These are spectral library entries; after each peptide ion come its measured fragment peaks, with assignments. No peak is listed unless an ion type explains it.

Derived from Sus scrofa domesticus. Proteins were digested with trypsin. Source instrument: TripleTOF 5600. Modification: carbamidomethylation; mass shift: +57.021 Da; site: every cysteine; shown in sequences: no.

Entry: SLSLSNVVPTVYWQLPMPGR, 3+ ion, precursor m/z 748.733
<pre>
136.075, 70 <imm Y>
159.091, 88 <imm W>
173.128, 75 <a2>
201.121, 70 <b2>
270.142, 81 <b3-H2O>
288.157, 71 <b3>
301.148, 47 <int(SNV)>
312.169, 90 <y3-NH3>
329.192, 163 <y3>
350.149, 53 <int(YW)>
383.225, 38 <b4-H2O>
460.232, 66 <y4>
484.241, 56 <y8-NH3(2+)>
540.253, 38 <y5-NH3>
557.286, 999 <y5>
647.320, 52 <int(PTVYW)>
670.373, 334 <y6>
683.365, 52 <b7-H2O>
684.345, 45 <b7-NH3>
701.386, 117 <b7>
772.401, 33 <y13(2+)>
772.453, 29 <a8>
781.406, 57 <y7-NH3>
782.441, 94 <b8-H2O>
783.426, 67 <b8-NH3>
798.430, 193 <y7>
800.452, 143 <b8>
980.543, 31 <b10-H2O>
984.511, 208 <y8>
1097.615, 60 <b11>
1147.567, 219 <y9>
1246.626, 65 <y10>
1260.676, 60 <b12>
1444.739, 310 <y12>
</pre>
Reliability: 0.99

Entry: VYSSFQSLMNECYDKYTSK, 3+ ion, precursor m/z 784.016
<pre>
120.079, 513 <imm F>
136.074, 461 <imm Y>
234.144, 95 <y2>
235.144, 579 <a2>
263.138, 191 <b2>
332.163, 95 <b3-H2O>
335.195, 95 <y3>
350.167, 95 <b3>
419.190, 119 <b4-H2O>
498.254, 190 <y4>
626.348, 190 <y5>
819.865, 167 <y13(2+)>
883.897, 95 <y14(2+)>
904.425, 95 <y7>
957.416, 142 <y15(2+)>
1035.448, 190 <y17-H2O(2+)>
1044.449, 999 <y17(2+)>
1064.466, 376 <y8>
1157.532, 238 <b10>
1307.555, 330 <y10>
1438.587, 379 <y11>
2000.864, 142 <y16>
2250.969, 142 <y18>
</pre>
Reliability: 0.99

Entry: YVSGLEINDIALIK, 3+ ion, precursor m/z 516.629
<pre>
130.087, 43 <y1-NH3>
136.074, 118 <imm Y>
147.114, 72 <y1>
230.076, 55 <int(ND)>
235.143, 382 <a2>
258.146, 125 <int(SGL)>
260.198, 149 <y2>
263.140, 126 <b2>
300.155, 90 <int(GLE)>
343.162, 100 <int(IND)>
357.212, 37 <int(VSGL)>
373.279, 131 <y3>
387.186, 226 <int(SGLE)>
393.743, 96 <y7(2+)>
407.195, 102 <b4>
414.198, 96 <int(NDIA)>
444.319, 415 <y4>
450.286, 55 <y8(2+)>
492.281, 121 <a5>
520.281, 208 <b5>
557.401, 226 <y5>
631.312, 131 <b6-H2O>
643.382, 49 <y12(2+)>
649.323, 482 <b6>
672.428, 467 <y6>
762.400, 149 <b7>
769.444, 198 <y7-NH3>
786.472, 999 <y7>
882.532, 49 <y8-NH3>
899.558, 239 <y8>
973.455, 30 <b9-H2O>
974.459, 49 <b9-NH3>
991.467, 67 <b9>
1011.584, 37 <y9-NH3>
1028.601, 67 <y9>
</pre>
Reliability: 0.99

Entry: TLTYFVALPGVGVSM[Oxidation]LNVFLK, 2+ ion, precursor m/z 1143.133
<pre>
187.143, 26 <a2>
215.140, 63 <b2>
265.122, 29 <int(TY)>
298.177, 80 <b3-H2O>
311.139, 58 <int(YF)>
316.183, 33 <b3>
318.181, 29 <int(FVA)>
410.239, 62 <int(PGVGV)>
412.187, 52 <int(TYF)>
479.261, 30 <b4>
481.248, 26 <int(YFVA)>
506.326, 26 <y4>
608.304, 81 <b5-H2O>
620.377, 31 <y5>
626.321, 26 <b5>
707.383, 48 <b6-H2O>
725.396, 44 <b6>
778.417, 132 <b7-H2O>
796.431, 67 <b7>
891.506, 33 <b8-H2O>
909.518, 58 <b8>
967.536, 48 <y8>
1123.631, 82 <y10>
1312.766, 430 <y13-CH4SO>
1358.769, 33 <y13-H2O>
1376.759, 999 <y13>
1489.853, 109 <y14>
1496.884, 63 <y15-CH4SO>
</pre>
Reliability: 0.99